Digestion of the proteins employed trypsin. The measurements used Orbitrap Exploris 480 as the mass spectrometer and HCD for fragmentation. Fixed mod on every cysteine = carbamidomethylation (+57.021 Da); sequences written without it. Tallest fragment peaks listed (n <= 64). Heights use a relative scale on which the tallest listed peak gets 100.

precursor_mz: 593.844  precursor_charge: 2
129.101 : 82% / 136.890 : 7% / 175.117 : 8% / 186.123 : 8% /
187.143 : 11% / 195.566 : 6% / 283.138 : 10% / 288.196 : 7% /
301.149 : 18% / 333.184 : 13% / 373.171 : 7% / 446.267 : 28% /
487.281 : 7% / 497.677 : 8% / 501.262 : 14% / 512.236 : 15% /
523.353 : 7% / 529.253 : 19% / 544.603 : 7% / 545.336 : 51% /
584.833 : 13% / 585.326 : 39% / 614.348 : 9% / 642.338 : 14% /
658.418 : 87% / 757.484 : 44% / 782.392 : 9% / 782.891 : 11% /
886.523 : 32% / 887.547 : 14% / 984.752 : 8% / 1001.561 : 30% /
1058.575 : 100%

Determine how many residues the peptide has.
The peptide is 11 residues long.

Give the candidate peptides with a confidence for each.
1. KGDEVIVLTGR [very strong, 99%]

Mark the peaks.
175.117 y1, 186.123 b2, 283.138 b3-18, 301.149 b3, 333.184 y3, 446.267 y4, 501.262 a5, 512.236 b5-17, 529.253 b5, 545.336 y5, 584.833 precursor-18(2+), 585.326 precursor-17(2+), 614.348 a6, 642.338 b6, 658.418 y6, 757.484 y7, 886.523 y8, 1001.561 y9, 1058.575 y10

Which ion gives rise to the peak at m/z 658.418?
At m/z 658.418 the ion is y6, which denotes the last 6 residues (IVLTGR), charge 1+.

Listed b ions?
b2, b3, b5 and b6.